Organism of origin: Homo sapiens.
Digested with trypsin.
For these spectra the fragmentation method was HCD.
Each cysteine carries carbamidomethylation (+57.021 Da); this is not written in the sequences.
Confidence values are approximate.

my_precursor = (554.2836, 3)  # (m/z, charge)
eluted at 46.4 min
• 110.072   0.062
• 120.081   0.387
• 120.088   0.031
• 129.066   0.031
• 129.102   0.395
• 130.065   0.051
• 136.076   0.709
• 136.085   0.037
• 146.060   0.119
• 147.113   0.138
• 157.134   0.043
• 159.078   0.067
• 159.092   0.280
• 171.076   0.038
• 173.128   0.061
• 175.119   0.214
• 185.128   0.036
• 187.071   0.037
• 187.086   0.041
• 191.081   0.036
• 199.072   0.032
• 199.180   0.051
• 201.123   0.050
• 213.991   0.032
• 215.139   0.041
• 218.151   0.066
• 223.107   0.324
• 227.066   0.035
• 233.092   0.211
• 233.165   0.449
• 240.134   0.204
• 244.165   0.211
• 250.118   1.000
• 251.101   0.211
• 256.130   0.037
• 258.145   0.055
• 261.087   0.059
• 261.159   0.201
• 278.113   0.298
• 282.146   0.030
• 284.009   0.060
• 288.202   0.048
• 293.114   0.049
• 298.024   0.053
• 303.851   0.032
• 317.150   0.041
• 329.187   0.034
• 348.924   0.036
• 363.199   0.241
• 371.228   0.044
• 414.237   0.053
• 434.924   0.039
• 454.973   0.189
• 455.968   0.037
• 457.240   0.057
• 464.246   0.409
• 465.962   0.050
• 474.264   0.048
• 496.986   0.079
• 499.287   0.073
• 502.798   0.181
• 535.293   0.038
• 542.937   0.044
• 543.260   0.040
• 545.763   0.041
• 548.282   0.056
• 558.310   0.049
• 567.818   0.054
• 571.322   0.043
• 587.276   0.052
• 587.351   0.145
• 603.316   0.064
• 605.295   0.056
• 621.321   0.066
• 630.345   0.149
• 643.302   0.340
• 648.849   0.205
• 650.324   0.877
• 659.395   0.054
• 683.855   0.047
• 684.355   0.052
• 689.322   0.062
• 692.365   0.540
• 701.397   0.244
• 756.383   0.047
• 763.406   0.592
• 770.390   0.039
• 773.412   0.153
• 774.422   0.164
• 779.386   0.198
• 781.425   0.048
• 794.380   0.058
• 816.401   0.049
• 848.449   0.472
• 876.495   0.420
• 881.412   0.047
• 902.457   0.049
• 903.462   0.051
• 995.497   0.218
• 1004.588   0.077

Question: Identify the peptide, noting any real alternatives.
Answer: NYSYEKLLWTTSR 99%

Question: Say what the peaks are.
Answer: [(175.119, "y1"), (363.199, "y3"), (464.246, "y4"), (650.324, "y5"), (763.406, "y6"), (876.495, "y7"), (1004.588, "y8"), (502.798, "y8(2+)"), (648.849, "y10(2+)"), (692.365, "y11(2+)"), (278.113, "b2"), (317.150, "y5-17(2+)"), (558.310, "y9-18(2+)"), (683.855, "y11-17(2+)"), (261.087, "b2-17"), (881.412, "b7-17"), (250.118, "a2"), (548.282, "precursor-18(3+)"), (223.107, "internal-YS-28"), (233.092, "internal-YS-18"), (240.134, "internal-EK-18"), (251.101, "internal-YS"), (258.145, "internal-EK"), (293.114, "internal-YE"), (371.228, "internal-EKL"), (136.076, "imm(Y)"), (159.092, "imm(W)"), (684.355, "y11-17(2+) iso1")]

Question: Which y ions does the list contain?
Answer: y1, y3, y4, y5, y6, y7, y8, y10 and y11.

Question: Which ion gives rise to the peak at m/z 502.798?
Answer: m/z 502.798 is assigned as y8(2+), that is, the last 8 residues (KLLWTTSR), charge 2+.

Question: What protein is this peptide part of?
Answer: Junction plakoglobin (JUP, P14923), residues 321 to 333.

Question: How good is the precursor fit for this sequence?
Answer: Calc. m/z 554.2825, error +2.0 ppm.